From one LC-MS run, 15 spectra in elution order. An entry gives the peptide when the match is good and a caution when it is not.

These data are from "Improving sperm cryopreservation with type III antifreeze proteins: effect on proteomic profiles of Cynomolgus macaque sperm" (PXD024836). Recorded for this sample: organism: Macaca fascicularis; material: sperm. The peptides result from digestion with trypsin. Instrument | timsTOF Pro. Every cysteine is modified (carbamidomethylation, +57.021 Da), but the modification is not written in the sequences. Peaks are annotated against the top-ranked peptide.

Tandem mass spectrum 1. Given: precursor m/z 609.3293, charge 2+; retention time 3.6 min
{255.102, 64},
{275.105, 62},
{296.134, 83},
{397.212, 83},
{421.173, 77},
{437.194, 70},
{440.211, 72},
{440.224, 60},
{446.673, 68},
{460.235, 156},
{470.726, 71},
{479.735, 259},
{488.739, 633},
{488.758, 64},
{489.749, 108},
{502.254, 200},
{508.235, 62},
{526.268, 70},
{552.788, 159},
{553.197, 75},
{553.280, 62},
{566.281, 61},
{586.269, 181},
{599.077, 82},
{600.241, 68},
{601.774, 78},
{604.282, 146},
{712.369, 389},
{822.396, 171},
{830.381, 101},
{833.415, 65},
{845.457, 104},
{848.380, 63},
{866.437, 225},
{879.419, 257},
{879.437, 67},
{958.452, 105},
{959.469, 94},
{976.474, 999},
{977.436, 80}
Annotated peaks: y4 at 460.235 | y8 at 822.396 | y9 +G at 879.437 | y9^2+ at 440.224 | y10 +P at 976.474 | y10^2+ at 488.739 | y11^2+ +K at 552.788 | b9 at 845.457 | y10-18 at 958.452 | y10-17 at 959.469 | y10-18^2+ at 479.735 | int(AHS) at 296.134
Potential peptides: {"LKPGPGAHSPEK": "99%"}
Modified residues: none
Monoisotopic mass: 1216.6564 Da
Precursor error: -10.2 ppm
Explained intensity: 49%
Cleavage: one end was not made by the enzyme

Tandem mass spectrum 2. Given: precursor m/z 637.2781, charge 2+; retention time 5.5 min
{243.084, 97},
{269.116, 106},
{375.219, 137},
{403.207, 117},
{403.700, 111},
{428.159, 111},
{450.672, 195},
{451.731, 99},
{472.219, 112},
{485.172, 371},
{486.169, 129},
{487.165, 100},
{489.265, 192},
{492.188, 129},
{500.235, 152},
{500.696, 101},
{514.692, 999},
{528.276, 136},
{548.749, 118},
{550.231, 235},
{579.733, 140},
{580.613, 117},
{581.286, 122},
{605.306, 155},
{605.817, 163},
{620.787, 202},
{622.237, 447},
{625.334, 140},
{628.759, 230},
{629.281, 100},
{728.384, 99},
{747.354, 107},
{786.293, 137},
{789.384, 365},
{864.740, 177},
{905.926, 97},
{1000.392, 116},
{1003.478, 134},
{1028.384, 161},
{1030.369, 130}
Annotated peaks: y3 +EVK at 375.219 | y4 +N at 489.265 | y6 +HY at 789.384 | b4 at 485.172 | b5 +H at 622.237 | b8 +YNE at 1028.384 | b8^2+ at 514.692 | a8 at 1000.392 | p-17^2+ at 628.759
Potential peptides: {"QCVD(-h2o)HYNEVK": "45%"}

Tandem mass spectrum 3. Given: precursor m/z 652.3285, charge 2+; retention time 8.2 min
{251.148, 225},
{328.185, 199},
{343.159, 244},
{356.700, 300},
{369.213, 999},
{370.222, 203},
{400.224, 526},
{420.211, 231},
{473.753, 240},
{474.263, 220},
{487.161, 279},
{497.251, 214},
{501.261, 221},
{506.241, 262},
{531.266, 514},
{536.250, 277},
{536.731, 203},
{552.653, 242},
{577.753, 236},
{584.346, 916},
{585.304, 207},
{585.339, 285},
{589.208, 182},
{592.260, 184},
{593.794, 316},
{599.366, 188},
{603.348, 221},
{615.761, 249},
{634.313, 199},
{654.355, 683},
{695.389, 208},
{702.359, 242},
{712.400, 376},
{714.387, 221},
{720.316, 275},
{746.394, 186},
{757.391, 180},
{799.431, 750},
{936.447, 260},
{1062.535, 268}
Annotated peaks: y3 +PPR at 369.213 | y5 +SK at 584.346 | y6 +Q at 712.400 | y6^2+ at 356.700 | y7 +S at 799.431 | y7^2+ at 400.224 | y8^2+ +F at 473.753 | y9^2+ +D at 531.266 | b5 at 592.260 | b6 +Q at 720.316 | y6-17 at 695.389
Potential peptides: {"IEDFSQSKPPR": "99%"}
Modified residues: none
Monoisotopic mass: 1302.6568 Da
Precursor error: -11.0 ppm
Explained intensity: 43%
Cleavage: one end was not made by the enzyme

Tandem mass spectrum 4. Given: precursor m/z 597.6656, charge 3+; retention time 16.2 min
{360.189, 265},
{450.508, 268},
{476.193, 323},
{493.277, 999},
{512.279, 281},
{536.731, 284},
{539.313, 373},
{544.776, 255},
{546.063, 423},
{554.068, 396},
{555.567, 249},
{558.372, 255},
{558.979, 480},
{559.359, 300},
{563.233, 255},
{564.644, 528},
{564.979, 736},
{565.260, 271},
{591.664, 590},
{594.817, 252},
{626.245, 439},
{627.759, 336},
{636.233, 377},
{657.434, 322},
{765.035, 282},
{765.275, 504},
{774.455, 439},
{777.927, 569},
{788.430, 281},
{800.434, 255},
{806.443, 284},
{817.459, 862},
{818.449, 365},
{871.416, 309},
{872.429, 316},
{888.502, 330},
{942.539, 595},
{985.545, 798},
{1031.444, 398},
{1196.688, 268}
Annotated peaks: y4 at 558.372 | y5 +V at 657.434 | y6 +C at 817.459 | y7 +A at 888.502 | y8 +P at 985.545 | y8^2+ at 493.277 | y14^2+ at 777.927 | y15^3+ +H at 564.644 | b8 at 806.443 | y6-17 at 800.434 | b8-18 at 788.430 | p-18^3+ at 591.664 | y15^3+ M+1 at 564.979
Potential peptides: {"VHSSGKPIPACVVLK(carb)R": "40%"}

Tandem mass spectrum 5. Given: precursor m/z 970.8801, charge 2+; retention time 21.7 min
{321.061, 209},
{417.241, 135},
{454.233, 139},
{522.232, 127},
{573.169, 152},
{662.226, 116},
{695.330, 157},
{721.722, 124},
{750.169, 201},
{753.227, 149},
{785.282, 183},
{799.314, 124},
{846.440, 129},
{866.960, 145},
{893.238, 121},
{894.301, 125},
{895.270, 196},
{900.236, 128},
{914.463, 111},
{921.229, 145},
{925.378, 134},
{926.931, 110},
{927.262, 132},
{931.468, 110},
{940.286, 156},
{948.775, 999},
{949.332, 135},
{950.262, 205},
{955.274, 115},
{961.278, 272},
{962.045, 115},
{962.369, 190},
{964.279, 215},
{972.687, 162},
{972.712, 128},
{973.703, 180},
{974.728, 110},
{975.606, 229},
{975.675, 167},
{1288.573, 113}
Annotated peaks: y3 +LER at 417.241 | y9 at 914.463 | y12 +VCN(deam) at 1288.573 | b7-17 at 895.270 | p-17^2+ at 962.369
Potential peptides: {"CCNSMVCN(deam)AGGPTNLER": "35%", "CCN(deam)SMVCNAGGPTNLER": "10%"}
The doubt is over which residue is modified.

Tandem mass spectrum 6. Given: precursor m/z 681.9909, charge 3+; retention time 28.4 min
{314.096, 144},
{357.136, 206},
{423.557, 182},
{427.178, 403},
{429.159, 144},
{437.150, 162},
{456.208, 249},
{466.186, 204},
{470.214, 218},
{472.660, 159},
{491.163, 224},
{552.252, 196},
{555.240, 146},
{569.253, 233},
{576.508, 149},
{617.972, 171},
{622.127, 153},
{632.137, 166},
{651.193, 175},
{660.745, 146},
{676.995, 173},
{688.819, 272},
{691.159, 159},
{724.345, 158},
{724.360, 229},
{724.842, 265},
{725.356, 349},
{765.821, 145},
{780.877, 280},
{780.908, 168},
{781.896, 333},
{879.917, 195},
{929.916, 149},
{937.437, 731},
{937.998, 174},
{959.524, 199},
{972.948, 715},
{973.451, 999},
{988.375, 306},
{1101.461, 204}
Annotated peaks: y8 at 959.524 | y11^2+ +CEQ at 688.819 | y12^2+ +A at 724.360 | y13^2+ +L at 780.908 | y15^2+ +S(-h2o)E at 879.917 | y16^2+ +D at 937.437 | y17^2+ +A at 972.948 | b5-18 at 466.186 | int(DS(-h2o)E) at 314.096 | int(DS(-h2o)EL) at 427.178 | y17^2+ M+1 at 973.451
Potential peptides: {"VADS(-h2o)ELACEQAHQYLVTK": "20%", "VADSE(-h2o)LACEQAHQYLVTK": "15%"}
The doubt is over which residue is modified.

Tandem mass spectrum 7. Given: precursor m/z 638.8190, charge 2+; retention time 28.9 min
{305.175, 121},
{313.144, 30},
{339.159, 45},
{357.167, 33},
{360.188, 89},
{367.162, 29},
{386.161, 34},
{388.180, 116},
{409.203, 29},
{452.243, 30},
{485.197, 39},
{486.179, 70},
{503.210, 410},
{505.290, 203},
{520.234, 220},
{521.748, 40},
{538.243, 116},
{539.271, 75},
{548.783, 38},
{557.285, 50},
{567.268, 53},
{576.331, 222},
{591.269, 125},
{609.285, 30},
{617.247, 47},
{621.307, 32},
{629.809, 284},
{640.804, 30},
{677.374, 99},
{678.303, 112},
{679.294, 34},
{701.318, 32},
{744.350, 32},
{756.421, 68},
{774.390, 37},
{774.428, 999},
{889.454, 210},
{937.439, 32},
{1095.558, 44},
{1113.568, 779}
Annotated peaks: y3 +SAK at 305.175 | y5 +SI at 505.290 | y6 +A at 576.331 | y7 +T at 677.374 | y8 +P at 774.428 | y9 +D at 889.454 | y11 +Q(-nh3)L at 1113.568 | y11^2+ at 557.285 | b3 +YQ(-nh3)L at 388.180 | b4 +D at 503.210 | b6 +PT at 701.318 | y8-18 at 756.421 | y11-18 at 1095.558 | y11-17^2+ at 548.783 | b4-18 at 485.197 | b4-17 at 486.179 | a3 at 360.188 | p-18^2+ at 629.809
Potential peptides: {"YQ(-nh3)LDPTASISAK": "75%"}

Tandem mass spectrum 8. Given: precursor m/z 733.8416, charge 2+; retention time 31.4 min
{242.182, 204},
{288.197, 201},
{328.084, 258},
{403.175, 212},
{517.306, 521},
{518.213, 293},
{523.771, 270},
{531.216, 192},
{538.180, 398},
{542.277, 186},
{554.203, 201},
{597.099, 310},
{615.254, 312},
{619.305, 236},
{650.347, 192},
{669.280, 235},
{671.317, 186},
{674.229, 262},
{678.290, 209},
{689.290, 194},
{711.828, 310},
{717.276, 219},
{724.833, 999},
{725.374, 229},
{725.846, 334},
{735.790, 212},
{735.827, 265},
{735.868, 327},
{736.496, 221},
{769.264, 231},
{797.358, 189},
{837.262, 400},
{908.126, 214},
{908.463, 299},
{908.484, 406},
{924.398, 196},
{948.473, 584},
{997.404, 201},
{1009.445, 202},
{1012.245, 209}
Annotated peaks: y4 at 517.306 | y7 +DLY at 908.484 | b5 at 674.229 | p-18^2+ at 724.833
Potential peptides: {"EEYHDLYTLQR": "40%"}

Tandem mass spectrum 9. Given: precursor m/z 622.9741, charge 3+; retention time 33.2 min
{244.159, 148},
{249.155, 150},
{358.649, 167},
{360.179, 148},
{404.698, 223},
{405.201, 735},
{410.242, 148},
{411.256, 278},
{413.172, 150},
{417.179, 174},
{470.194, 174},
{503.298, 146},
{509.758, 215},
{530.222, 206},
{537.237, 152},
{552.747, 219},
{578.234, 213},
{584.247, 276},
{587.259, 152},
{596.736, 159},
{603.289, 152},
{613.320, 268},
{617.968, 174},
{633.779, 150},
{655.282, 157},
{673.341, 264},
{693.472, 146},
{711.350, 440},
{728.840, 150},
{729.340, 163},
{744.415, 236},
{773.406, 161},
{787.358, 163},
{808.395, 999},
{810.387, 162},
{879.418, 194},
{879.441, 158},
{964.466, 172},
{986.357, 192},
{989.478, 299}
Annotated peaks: y7 at 711.350 | y8 +P at 808.395 | y8^2+ at 404.698 | y9 +A at 879.441 | y14^2+ at 728.840 | b4 at 411.256 | b7 +YGL at 744.415 | b6-18 at 613.320 | y14^2+ M+1 at 729.340
Potential peptides: {"PLTVYGLEDAPGGHGEVR": "85%"}
Modified residues: none
Monoisotopic mass: 1865.9272 Da
Precursor error: -14.3 ppm
Explained intensity: 32%

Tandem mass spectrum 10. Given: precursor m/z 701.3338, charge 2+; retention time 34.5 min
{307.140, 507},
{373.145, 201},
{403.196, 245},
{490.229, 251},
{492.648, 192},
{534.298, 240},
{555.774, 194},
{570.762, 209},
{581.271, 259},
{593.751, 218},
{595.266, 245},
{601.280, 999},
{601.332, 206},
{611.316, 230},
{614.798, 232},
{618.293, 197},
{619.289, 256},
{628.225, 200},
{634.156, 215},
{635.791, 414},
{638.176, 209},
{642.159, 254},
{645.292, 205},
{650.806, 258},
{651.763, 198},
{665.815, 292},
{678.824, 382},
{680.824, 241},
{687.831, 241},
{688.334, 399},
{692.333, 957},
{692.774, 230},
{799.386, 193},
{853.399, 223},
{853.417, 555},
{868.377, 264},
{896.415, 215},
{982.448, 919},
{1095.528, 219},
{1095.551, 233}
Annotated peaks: none
Potential peptides: not identified

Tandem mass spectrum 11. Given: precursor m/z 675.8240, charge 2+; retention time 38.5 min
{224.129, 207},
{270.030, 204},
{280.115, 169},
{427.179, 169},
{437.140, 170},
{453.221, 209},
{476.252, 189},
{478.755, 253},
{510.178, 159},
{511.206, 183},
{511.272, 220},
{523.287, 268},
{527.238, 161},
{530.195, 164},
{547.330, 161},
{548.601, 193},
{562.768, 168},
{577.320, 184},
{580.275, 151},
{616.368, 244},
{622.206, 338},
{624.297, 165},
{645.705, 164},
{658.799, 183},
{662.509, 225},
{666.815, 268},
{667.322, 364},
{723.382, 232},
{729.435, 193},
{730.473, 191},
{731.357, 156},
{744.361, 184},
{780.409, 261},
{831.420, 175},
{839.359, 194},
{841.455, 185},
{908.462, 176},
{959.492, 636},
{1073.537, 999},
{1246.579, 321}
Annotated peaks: y6 at 616.368 | y9 +DDL at 959.492 | y10 +N at 1073.537 | b5 at 622.206 | p-18^2+ at 666.815 | p-17^2+ at 667.322
Potential peptides: {"NYNDDLAEAVVK": "70%"}

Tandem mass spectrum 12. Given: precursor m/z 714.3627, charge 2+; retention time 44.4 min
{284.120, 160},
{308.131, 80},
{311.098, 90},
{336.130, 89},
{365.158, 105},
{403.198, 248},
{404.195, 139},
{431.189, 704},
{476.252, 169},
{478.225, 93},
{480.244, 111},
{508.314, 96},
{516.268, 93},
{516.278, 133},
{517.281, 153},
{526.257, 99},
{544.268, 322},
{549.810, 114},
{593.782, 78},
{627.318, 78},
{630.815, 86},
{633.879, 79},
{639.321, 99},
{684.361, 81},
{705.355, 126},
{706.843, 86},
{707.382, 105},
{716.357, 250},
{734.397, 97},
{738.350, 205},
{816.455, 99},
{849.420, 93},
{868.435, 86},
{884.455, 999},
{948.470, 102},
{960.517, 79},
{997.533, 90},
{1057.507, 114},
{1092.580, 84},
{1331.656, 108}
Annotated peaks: y4 at 480.244 | y6 +HV at 716.357 | y8 +PA at 884.455 | y9 +I at 997.533 | b3 +PAD at 284.120 | b4 +F at 431.189 | b5 +I at 544.268 | b8 +PAH at 849.420 | b9 +V at 948.470 | b5-18 at 526.257 | a5 at 516.278 | p-18^2+ at 705.355
Potential peptides: {"PADFIPAHVAFDK": "90%"}
Modified residues: none
Monoisotopic mass: 1426.7245 Da
Precursor error: -9.6 ppm
Explained intensity: 51%
Cleavage: one end was not made by the enzyme

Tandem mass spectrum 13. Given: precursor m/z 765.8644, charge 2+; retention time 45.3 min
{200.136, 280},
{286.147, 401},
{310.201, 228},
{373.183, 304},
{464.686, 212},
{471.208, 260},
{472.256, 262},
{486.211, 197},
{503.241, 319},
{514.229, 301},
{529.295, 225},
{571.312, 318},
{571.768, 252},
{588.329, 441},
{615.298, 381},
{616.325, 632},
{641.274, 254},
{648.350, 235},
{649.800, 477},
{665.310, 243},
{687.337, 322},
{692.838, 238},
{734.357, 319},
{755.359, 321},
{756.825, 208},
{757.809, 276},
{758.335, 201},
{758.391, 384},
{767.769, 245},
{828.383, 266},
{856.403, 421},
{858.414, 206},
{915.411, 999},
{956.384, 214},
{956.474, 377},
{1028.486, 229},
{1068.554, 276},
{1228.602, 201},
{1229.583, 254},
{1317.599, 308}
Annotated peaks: y5 at 665.310 | y6 +Y at 828.383 | y7 +S at 915.411 | y8 +I at 1028.486 | y9^2+ +N at 571.768 | y10 +S at 1229.583 | y10^2+ at 615.298 | b5 at 503.241 | b6 +I at 616.325 | y11-18^2+ at 649.800 | b5-17 at 486.211 | a6 at 588.329
Potential peptides: {"TLSSNISYN(deam)DFLR": "45%"}

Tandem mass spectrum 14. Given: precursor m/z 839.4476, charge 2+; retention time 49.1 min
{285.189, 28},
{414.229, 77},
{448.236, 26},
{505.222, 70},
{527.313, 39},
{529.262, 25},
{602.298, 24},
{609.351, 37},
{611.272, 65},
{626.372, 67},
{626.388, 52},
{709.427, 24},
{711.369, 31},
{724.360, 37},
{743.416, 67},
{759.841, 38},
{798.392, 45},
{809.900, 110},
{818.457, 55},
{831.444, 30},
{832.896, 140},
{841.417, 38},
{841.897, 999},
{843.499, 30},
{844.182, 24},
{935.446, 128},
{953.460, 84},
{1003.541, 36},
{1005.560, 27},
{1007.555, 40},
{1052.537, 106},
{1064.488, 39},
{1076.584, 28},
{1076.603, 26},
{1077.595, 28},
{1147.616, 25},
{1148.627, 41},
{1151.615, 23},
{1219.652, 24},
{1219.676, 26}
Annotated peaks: y5 at 611.272 | y6 +L at 724.360 | y8 +TQ at 953.460 | y9 +V at 1052.537 | y10 +V at 1151.615 | b2 +IK(carb) at 285.189 | b3 +E at 414.229 | b4 +L at 527.313 | b5 +V at 626.388 | y8-18 at 935.446 | b5-17 at 609.351
Potential peptides: {"IK(carb)ELVVTQLGYDTR": "80%", "(carb)-IKELVVTQLGYDTR": "10%"}
The doubt is over which residue is modified.

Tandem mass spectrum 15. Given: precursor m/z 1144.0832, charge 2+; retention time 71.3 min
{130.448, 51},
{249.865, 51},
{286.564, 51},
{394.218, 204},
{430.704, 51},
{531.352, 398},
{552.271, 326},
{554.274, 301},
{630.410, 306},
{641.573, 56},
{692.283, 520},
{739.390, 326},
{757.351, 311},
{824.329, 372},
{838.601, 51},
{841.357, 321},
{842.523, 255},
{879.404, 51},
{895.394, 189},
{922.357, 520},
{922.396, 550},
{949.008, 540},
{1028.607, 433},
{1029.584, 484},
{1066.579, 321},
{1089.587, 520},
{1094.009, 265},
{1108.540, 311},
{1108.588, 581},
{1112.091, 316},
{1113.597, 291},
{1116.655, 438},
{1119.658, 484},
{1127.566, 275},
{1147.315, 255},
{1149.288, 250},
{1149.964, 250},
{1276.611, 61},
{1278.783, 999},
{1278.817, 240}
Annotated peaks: y5 at 531.352 | y8 +TIP at 842.523 | y9 +W at 1028.607 | b8 at 922.396 | b10-64 at 1108.540 | p-64^2+ at 1112.091
Potential peptides: {"M(ox)MITSQDVLHSWTIPTLGLK": "30%", "MM(ox)ITSQDVLHSWTIPTLGLK": "5%"}
The doubt is over which residue is modified.